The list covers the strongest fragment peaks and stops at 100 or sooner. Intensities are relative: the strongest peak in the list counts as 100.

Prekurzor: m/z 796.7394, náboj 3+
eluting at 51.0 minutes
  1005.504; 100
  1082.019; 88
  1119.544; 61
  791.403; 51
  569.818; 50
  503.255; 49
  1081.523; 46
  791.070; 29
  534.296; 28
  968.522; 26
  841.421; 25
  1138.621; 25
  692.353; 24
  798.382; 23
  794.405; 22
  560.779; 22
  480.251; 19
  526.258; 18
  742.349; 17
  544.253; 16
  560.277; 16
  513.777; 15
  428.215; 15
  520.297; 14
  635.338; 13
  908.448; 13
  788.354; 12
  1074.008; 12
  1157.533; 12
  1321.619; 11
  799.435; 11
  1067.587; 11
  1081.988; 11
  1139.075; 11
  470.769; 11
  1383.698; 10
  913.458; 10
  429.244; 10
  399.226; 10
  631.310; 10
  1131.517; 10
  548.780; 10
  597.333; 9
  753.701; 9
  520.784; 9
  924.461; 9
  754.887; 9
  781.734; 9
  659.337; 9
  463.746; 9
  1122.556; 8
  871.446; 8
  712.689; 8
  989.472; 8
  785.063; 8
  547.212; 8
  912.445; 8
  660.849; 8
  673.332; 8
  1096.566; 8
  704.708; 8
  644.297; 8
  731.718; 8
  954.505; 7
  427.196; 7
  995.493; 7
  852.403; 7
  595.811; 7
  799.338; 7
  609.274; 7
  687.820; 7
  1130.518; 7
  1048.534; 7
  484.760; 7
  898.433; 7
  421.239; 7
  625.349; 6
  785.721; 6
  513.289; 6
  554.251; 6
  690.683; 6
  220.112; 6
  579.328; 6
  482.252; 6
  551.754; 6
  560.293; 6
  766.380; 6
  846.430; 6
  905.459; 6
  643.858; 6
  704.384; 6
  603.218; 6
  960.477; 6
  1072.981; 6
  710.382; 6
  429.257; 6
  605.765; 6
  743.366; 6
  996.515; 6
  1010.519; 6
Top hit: LIGDAAK[+57.0215]NQVAMNPNNTVFDAK - favoured
Measured neutral mass: 2387.196 Da
Peak assignments:
399.226 b4
427.196 PNNT internal
480.251 y4
484.760 b9^2+
503.255 y9^2+
534.296 b10^2+
551.754 y10-17^2+
560.277 y10^2+
569.818 b11^2+
635.338 b12^2+
673.332 PNNTVF internal
692.353 b13^2+
791.070 prec-17^3+
791.403 prec-17^3+ iso1
794.405 y7
905.459 b17^2+
908.448 y8
924.461 y16^2+
968.522 b9
995.493 y18^2+
1005.504 y9
1067.587 b10
1081.523 y20^2+
1082.019 y20^2+ iso1
1119.544 y10
1138.621 b11
1321.619 y12
1383.698 b13

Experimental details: This one is from Adineta vaga. The sample: material: whole animal soluble protein extract. Digestion protease: trypsin. The instrument in this experiment was timsTOF Pro.